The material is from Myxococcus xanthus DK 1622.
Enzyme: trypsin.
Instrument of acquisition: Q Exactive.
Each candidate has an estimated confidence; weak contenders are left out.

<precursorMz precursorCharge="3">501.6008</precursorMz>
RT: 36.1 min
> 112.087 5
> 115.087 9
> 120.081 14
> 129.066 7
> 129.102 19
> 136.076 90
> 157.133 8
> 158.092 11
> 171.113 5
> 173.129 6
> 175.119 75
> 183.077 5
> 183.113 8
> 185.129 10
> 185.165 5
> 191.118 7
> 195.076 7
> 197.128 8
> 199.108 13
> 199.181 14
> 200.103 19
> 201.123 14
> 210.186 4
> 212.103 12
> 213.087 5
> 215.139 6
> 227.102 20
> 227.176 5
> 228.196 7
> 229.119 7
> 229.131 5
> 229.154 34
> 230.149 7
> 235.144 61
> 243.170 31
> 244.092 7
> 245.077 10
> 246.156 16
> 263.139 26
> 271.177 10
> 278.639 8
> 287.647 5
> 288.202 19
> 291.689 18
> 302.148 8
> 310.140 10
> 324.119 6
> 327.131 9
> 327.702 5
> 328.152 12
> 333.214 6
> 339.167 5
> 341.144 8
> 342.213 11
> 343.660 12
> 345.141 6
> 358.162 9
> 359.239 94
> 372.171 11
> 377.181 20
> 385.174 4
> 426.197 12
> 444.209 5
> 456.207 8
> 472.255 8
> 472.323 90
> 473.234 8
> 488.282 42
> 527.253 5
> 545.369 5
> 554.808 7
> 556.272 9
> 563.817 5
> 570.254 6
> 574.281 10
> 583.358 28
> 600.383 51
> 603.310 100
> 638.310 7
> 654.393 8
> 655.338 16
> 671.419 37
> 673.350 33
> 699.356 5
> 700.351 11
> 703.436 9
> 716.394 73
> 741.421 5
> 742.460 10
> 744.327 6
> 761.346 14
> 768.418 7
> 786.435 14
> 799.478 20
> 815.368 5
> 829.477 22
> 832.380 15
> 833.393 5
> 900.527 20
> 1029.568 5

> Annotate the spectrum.
m/z 112.09: immonium R-17
m/z 129.07: internal GA
m/z 136.08: immonium Y
m/z 157.13: internal LA-28
m/z 158.09: y1-17
m/z 175.12: y1
m/z 185.13: internal LA
m/z 199.11: internal PE-28
m/z 200.10: internal AQ
m/z 212.10: internal NP
m/z 227.10: internal PE
m/z 235.14: a2
m/z 263.14: b2
m/z 271.18: y2-17
m/z 288.20: y2
m/z 310.14: internal PET-18
m/z 327.70: y6-17^2
m/z 328.15: internal PET
m/z 341.14: internal NPE
m/z 342.21: y3-17
m/z 359.24: y3
m/z 377.18: b3
m/z 385.17: internal PETG
m/z 456.21: internal PETGA
m/z 472.32: y4
m/z 554.81: y11-18^2
m/z 563.82: y11^2
m/z 583.36: y5-17
m/z 600.38: y5
m/z 654.39: y6-17
m/z 671.42: y6
m/z 742.46: y7
m/z 761.35: b7
m/z 799.48: y8
m/z 832.38: b8
m/z 900.53: y9
m/z 1029.57: y10

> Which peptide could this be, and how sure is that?
YVNPETGAAQLALR - fairly high, 90%

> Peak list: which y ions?
y1, y2, y3, y4, y5, y6, y7, y8, y9, y10 and y11.

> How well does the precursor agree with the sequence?
Calc. m/z 501.6036, error -5.5 ppm.

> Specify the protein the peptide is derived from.
Putative lipoprotein MlpA (mlpA, P38371), residues 72 to 85; it is shared, with other genes numbering 1.